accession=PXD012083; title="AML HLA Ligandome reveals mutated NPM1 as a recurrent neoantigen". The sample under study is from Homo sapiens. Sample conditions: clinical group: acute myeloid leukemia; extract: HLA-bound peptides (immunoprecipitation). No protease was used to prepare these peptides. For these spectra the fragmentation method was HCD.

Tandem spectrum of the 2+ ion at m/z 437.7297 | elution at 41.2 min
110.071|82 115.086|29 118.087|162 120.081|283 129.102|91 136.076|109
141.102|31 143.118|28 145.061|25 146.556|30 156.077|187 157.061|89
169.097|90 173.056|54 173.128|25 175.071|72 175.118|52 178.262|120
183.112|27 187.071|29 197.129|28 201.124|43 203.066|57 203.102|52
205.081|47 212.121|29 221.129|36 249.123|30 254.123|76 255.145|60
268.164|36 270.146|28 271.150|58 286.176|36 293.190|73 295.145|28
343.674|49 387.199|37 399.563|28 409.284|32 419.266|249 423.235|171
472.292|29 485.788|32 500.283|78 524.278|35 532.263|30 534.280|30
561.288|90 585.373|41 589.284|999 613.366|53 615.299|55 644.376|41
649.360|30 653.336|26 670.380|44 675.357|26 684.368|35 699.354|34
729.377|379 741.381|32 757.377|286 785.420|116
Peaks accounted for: 118.087 y1, 120.081 immonium F, 254.123 b2-NH3, 268.164 y3-H2O, 271.150 b2, 286.176 y3, 295.145 b6++, 343.674 b7++, 532.263 b5, 561.288 a6, 589.284 b6, 729.377 a8, 757.377 b8
Possible sequences:
* NRFGGGPAV - fairly confident
Share of listed intensity explained: 46%
Backbone bonds with an ion: 5 of 8
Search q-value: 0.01
Protein: Ubiquitin carboxyl-terminal hydrolase 20 (USP20, Q9Y2K6)
Location: 766-774
Precursor neutral mass: 873.445 Da
Order taken from the database: N1-R2, F3-G5